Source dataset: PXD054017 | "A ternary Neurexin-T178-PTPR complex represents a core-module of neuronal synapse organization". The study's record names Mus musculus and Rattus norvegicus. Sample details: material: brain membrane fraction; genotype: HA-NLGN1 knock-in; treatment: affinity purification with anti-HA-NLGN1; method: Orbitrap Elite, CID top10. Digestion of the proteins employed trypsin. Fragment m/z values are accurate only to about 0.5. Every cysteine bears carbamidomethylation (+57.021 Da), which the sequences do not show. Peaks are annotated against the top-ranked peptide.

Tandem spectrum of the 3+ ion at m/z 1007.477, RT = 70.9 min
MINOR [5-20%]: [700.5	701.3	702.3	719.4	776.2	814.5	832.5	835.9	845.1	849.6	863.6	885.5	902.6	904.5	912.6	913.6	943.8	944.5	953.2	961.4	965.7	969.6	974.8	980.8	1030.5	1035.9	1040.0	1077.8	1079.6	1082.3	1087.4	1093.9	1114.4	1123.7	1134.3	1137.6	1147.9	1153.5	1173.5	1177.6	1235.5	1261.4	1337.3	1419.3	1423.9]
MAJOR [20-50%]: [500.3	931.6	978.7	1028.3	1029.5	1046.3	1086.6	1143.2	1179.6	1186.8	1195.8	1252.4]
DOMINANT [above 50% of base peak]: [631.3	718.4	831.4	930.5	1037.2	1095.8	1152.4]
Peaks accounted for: 500.3 y4; 631.3 y5; 718.4 y6; 831.4 y7; 930.5 y8; 1029.5 y9; 1079.6 y19^2+; 1179.6 y21^2+; 1337.3 y24^2+; 863.6 b8; 845.1 b15^2+; 902.6 b16^2+; 953.2 b17^2+; 1046.3 b19^2+; 1095.8 b20^2+; 1152.4 b21^2+; 1195.8 b22^2+; 1261.4 b23^2+; 1423.9 b26^2+; 814.5 y7-NH3; 912.6 y8-H2O; 1037.2 b19-H2O^2+; 1086.6 b20-H2O^2+; 1143.2 b21-H2O^2+; 1186.8 b22-H2O^2+; 1252.4 b23-H2O^2+; 701.3 y6-NH3 or y13-H2O^2+; 719.4 y6 isotope; 832.5 y7 isotope; 931.6 y8 isotope; 1030.5 y9 isotope
Peptide matches:
#1 ALYDAELSQMQTHISDTSVVLSMD[-18.0106]NNR | 80%